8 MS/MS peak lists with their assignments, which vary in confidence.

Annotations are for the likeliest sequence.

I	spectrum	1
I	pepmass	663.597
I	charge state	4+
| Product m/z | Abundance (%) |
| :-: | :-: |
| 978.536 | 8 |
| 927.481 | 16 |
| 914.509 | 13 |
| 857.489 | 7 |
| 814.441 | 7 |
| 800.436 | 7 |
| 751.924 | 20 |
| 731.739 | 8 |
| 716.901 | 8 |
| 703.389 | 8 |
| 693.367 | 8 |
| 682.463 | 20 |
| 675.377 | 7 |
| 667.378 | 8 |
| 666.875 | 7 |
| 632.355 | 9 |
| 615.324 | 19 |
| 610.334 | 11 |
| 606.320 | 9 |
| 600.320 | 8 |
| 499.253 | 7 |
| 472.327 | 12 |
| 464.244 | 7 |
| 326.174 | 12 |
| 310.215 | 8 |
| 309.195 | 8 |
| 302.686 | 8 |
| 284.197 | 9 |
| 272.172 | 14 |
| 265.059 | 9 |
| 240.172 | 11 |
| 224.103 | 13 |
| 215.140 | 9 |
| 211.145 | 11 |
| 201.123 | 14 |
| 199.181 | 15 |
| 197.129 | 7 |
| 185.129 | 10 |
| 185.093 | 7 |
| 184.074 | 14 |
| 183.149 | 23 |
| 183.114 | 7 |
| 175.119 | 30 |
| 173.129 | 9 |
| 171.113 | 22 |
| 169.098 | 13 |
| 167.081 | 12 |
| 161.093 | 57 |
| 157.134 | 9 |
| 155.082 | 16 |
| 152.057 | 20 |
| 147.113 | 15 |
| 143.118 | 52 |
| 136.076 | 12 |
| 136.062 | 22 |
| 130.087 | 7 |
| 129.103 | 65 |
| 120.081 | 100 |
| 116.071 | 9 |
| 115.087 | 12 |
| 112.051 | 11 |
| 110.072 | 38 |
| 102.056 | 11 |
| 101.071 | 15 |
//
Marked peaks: {"y2": 161.093, "b2": 171.113, "b3": 284.197, "b8": 814.441, "b15^2": 751.924, "b16^2": 800.436, "b18^2": 914.509, "b19^2": 978.536, "b7-H2O": 667.378, "a2": 143.118, "int. PLD": 326.174, "imm(Q)": 101.071, "imm(E)": 102.056, "imm(H)": 110.072}
Likeliest peptide: GLLSDKAEKPALHAAPLDQVS[+79.9663]PGIAA picked at isotope +2 [90%]
Modifications: phosphorylation on S21 | Backbone bonds with an ion: 8 of 25 | Taxon: Neurospora crassa

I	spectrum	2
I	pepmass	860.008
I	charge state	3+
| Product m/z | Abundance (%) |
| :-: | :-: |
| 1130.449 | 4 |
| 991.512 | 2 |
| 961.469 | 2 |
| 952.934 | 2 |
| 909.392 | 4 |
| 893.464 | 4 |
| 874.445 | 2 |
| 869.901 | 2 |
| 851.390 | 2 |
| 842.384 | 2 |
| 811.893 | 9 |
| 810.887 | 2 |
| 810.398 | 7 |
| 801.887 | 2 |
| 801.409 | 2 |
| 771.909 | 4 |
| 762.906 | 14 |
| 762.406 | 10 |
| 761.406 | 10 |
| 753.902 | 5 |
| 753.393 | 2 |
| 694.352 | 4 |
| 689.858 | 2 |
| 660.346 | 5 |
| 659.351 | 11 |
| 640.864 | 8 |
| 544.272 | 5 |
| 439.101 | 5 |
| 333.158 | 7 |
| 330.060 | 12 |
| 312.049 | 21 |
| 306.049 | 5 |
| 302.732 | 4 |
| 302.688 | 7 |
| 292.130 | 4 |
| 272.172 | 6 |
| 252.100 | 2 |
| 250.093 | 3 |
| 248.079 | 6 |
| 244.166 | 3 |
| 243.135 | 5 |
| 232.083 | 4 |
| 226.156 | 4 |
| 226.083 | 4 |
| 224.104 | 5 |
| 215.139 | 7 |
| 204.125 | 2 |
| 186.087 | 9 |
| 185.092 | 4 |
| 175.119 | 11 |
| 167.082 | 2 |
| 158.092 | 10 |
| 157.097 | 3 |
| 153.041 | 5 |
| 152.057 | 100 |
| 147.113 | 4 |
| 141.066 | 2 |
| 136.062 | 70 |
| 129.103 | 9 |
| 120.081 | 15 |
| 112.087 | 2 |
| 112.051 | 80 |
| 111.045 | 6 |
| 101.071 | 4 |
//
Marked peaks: none
Likeliest peptide: unidentified

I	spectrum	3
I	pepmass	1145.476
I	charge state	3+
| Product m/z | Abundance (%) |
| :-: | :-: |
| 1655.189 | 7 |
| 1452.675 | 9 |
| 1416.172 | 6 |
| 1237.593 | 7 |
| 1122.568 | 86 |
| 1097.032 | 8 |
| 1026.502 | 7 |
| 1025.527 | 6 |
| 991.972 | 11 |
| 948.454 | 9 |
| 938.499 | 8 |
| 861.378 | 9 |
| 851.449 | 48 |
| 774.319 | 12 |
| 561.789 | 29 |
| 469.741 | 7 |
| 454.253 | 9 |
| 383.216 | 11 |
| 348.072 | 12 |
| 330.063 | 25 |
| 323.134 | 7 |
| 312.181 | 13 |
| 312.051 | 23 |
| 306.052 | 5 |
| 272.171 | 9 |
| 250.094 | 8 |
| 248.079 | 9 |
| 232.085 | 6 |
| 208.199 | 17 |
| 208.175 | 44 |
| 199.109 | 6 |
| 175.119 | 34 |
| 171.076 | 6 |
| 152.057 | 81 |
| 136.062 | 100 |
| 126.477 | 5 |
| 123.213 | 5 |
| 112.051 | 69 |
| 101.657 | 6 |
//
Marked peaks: {"y1": 175.119, "y2": 312.181, "y3": 383.216, "y4": 454.253, "y8": 851.449, "y9^2": 469.741, "y10": 1025.527, "y11": 1122.568, "y11^2": 561.789, "y12": 1237.593, "y15": 1452.675, "y20^2": 948.454}
Likeliest peptide: QS[+79.9663]STASDESVEAVS[+79.9663]PTSSAGGTDPSSPTQAAAHR picked at isotope +1 [10%] or QSS[+79.9663]TASDESVEAVS[+79.9663]PTSSAGGTDPSSPTQAAAHR picked at isotope +1 [10%] or QSSTAS[+79.9663]DESVEAVS[+79.9663]PTSSAGGTDPSSPTQAAAHR picked at isotope +1 [5%] or QS[+79.9663]STASDES[+79.9663]VEAVSPTSSAGGTDPSSPTQAAAHR picked at isotope +1 [5%]
The peaks do not settle the modification site.

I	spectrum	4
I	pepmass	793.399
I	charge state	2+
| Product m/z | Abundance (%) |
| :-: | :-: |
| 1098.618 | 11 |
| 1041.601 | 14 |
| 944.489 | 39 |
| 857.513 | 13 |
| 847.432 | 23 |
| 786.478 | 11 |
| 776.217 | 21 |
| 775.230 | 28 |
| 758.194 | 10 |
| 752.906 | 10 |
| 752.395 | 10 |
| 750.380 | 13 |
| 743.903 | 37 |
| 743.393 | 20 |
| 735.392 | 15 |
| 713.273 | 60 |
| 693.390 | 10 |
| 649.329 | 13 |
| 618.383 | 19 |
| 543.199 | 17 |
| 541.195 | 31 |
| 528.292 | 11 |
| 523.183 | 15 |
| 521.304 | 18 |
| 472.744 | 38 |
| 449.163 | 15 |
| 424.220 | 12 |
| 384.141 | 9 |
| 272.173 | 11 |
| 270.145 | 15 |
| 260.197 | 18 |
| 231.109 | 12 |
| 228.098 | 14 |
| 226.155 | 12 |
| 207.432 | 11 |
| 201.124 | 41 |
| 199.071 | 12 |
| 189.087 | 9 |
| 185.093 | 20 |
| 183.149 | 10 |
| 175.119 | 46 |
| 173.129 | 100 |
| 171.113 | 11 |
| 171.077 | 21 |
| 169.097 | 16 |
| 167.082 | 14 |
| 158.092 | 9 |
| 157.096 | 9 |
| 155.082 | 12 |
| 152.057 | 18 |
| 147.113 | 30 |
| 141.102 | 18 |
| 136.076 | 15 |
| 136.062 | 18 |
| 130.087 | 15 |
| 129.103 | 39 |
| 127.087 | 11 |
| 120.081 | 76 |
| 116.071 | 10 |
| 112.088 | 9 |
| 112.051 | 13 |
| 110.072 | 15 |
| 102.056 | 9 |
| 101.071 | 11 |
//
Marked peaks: {"y1": 147.113, "y2": 260.197, "y6": 618.383, "y13^2": 649.329, "b2": 201.124, "y1-H2O": 129.103, "y1-NH3": 130.087, "y8-H3PO4": 786.478, "y9-H3PO4": 857.513, "y11-H3PO4": 1041.601, "y11-H3PO4^2": 521.304, "y12-H3PO4": 1098.618, "b3-H2O": 270.145, "a2": 173.129, "p-H3PO4^2": 743.903}
Likeliest peptide: SISTGPSAS[+79.9663]VSASLLK picked at isotope +1 [75%]

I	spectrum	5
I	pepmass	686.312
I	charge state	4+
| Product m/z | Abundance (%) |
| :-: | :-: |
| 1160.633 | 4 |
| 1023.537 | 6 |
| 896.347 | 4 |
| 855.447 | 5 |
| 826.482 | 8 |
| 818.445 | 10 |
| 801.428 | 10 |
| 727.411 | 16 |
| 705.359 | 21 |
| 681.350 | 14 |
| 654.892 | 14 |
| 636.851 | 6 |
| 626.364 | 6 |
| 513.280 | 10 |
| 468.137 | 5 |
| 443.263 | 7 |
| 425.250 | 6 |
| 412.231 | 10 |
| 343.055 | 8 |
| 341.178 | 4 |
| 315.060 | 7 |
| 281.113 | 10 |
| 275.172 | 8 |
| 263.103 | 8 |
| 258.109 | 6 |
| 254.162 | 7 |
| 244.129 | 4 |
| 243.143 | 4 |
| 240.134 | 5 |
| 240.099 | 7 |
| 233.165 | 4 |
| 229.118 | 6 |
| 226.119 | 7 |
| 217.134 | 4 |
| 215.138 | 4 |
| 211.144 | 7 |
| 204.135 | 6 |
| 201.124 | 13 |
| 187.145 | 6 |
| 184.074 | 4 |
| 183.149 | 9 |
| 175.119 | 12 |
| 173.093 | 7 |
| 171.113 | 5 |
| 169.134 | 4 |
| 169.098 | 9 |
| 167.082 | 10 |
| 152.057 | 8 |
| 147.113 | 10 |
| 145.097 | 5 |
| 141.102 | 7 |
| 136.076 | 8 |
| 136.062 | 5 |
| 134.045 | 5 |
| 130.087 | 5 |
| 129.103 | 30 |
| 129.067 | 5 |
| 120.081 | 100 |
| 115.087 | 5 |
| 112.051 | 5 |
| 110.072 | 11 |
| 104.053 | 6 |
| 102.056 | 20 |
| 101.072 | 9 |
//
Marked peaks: {"y1": 147.113, "y2": 204.135, "y3": 275.172, "y4": 412.231, "y5": 513.280, "y6": 626.364, "y7": 727.411, "y8": 826.482, "b2": 243.143, "b4": 443.263, "b6": 705.359, "b7": 818.445, "y1-H2O": 129.103, "y1-NH3": 130.087, "b2-NH3": 226.119, "b4-H2O": 425.250, "int. AG": 129.067, "int. TL-CO": 187.145, "int. TV": 201.124, "int. TL": 215.138, "int. DL": 229.118, "int. EQ-H2O": 240.099, "int. EQ": 258.109, "int. FD": 263.103, "imm(Q)": 101.072, "imm(E)": 102.056, "imm(H)": 110.072, "imm(F)": 120.081}
Likeliest peptide: KNTVFDLEGS[+79.9663]DDEQEQVTLTHAGK picked at isotope +1 [95%]
Modifications: phosphorylation on S10 | Backbone bonds with an ion: 12 of 23 | Taxon: Neurospora crassa

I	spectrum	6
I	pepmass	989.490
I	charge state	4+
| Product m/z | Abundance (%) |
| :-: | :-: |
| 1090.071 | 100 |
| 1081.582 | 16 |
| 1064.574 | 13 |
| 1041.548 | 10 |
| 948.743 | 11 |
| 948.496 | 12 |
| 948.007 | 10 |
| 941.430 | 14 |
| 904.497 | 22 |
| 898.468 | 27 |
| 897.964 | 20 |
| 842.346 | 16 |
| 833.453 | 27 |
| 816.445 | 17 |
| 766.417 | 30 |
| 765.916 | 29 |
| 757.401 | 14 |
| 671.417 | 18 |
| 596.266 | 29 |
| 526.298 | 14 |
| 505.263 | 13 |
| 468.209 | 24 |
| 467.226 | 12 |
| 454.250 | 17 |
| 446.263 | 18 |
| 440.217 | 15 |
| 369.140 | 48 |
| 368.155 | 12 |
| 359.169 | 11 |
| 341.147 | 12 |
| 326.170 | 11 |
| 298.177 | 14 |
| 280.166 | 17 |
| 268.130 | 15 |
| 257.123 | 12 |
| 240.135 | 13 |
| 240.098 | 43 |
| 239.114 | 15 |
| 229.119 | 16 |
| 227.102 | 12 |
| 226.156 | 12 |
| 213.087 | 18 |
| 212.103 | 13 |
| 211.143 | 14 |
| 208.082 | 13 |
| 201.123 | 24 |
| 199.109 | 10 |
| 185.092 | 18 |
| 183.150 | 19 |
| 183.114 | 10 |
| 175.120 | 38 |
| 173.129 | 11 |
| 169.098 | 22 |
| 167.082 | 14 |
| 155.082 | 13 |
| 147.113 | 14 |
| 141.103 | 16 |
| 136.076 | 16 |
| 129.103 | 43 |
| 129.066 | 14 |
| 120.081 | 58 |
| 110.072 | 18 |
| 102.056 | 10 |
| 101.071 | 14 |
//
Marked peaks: {"y1": 175.120, "y13^2": 765.916, "y14^2": 816.445, "y15^2": 897.964, "y18^2": 1041.548, "y19^2": 1090.071, "b2": 257.123, "y13-NH3^2": 757.401, "b2-H2O": 239.114, "b2-NH3": 240.098, "b3-H2O": 368.155, "b3-NH3": 369.140, "b4-H2O": 467.226, "b4-NH3": 468.209, "b5-H2O": 596.266, "a1": 101.071, "int. PA-CO": 141.103, "int. PS-H2O": 167.082, "int. PA": 169.098, "int. TV-CO": 173.129, "int. TV-H2O": 183.114, "int. LP-CO": 183.150, "int. PS": 185.092, "int. TP": 199.109, "int. TV": 201.123, "int. LP": 211.143, "int. EP": 227.102, "int. EV": 229.119, "int. LPS-H2O": 280.166, "int. LPS": 298.177, "int. VEP": 326.170, "int. PPMK": 454.250, "imm(E)": 102.056, "imm(F)": 120.081, "imm(Y)": 136.076, "y13^2+i": 766.417, "y15^2+i": 898.468}
Likeliest peptide: QQEVEPPMKS[+79.9663]PAM[+15.9949]LLPSTVYTPPTSAFNRPFIQR picked at isotope +1 [30%] or QQEVEPPM[+15.9949]KS[+79.9663]PAMLLPSTVYTPPTSAFNRPFIQR picked at isotope +1 [25%]
The peaks do not settle the modification site.

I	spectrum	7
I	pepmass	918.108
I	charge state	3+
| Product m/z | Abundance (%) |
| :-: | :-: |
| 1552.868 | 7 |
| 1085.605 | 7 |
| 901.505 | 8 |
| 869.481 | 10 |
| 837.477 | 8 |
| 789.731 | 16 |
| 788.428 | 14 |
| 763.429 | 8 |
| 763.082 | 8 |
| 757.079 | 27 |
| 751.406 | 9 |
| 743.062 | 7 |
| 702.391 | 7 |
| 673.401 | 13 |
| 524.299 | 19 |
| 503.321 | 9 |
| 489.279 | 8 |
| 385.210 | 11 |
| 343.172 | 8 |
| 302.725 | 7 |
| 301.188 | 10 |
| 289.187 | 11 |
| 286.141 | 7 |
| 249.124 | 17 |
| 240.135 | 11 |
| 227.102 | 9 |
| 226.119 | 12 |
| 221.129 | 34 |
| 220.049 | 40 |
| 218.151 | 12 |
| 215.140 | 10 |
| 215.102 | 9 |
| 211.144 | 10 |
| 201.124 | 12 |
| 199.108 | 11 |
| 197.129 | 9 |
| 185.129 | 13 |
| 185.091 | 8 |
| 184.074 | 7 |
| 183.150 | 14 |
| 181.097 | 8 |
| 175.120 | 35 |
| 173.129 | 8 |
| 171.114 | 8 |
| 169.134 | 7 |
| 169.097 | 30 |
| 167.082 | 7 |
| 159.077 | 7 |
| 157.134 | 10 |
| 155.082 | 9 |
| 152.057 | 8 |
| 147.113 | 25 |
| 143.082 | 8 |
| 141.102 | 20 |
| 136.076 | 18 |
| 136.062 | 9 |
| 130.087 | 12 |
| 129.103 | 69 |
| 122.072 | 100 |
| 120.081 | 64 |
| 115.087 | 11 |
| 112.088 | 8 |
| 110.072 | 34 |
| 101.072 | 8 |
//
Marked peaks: {"y1": 175.120, "y5": 489.279, "y7": 673.401, "y8": 788.428, "y9": 901.505, "b2": 249.124, "a2": 221.129, "imm(Q)": 101.072, "imm(H)": 110.072, "imm(R-NH3)": 112.088, "imm(F)": 120.081}
Likeliest peptide: TFFM[+15.9949]KSQTHLT[+79.9663]TTTELDALAATAR picked at isotope +1 [20%] or TFFM[+15.9949]KSQTHLTTTT[+79.9663]ELDALAATAR picked at isotope +1 [15%] or TFFM[+15.9949]KS[+79.9663]QTHLTTTTELDALAATAR picked at isotope +1 [15%] or TFFM[+15.9949]KSQT[+79.9663]HLTTTTELDALAATAR picked at isotope +1 [15%]
The peaks do not settle the modification site.

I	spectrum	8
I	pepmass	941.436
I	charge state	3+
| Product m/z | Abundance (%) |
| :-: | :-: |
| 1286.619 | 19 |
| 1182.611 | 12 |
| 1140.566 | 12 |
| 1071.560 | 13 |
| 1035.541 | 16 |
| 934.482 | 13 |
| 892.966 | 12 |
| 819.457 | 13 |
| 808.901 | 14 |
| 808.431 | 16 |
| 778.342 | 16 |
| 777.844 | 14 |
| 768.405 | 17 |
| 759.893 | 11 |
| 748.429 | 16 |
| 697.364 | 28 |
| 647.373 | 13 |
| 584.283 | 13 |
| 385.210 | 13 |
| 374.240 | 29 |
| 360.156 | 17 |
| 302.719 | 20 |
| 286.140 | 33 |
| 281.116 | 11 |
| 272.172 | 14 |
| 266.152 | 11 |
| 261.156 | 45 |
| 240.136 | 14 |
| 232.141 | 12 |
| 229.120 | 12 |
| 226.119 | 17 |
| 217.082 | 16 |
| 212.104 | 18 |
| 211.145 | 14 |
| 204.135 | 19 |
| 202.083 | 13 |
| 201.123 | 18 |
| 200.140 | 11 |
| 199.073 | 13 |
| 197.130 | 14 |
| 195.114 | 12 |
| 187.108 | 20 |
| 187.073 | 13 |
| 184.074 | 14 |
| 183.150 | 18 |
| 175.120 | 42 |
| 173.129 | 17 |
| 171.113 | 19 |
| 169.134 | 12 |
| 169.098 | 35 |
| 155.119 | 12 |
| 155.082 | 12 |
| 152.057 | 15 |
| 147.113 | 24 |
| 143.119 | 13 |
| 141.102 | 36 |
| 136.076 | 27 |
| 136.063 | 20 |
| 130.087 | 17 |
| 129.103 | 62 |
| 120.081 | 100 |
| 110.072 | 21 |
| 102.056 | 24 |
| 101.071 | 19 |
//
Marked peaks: {"y1": 147.113, "y2": 204.135, "y3": 261.156, "y4": 374.240, "y7": 647.373, "y8": 748.429, "y9": 819.457, "y10": 934.482, "y11": 1035.541, "y12": 1182.611, "y1-H2O": 129.103, "y1-NH3": 130.087, "y2-NH3": 187.108, "b6-H3PO4": 584.283, "b7-H3PO4": 697.364, "b8-H3PO4": 768.405, "b12-H3PO4": 1140.566, "imm(E)": 102.056, "imm(F)": 120.081}
Likeliest peptide: GRATES[+79.9663]IAGESVANSEFTDATSSVIGGK picked at isotope +1 [60%] or GRAT[+79.9663]ESIAGESVANSEFTDATSSVIGGK picked at isotope +1 [30%]
The peaks do not settle the modification site.
Taxon: Neurospora crassa

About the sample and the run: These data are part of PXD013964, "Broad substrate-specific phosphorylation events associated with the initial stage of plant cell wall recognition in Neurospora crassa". In terms of species, the sample is from Neurospora crassa. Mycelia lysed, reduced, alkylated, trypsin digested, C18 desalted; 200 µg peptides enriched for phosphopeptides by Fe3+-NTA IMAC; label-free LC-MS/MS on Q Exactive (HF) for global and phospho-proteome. Protease used: trypsin.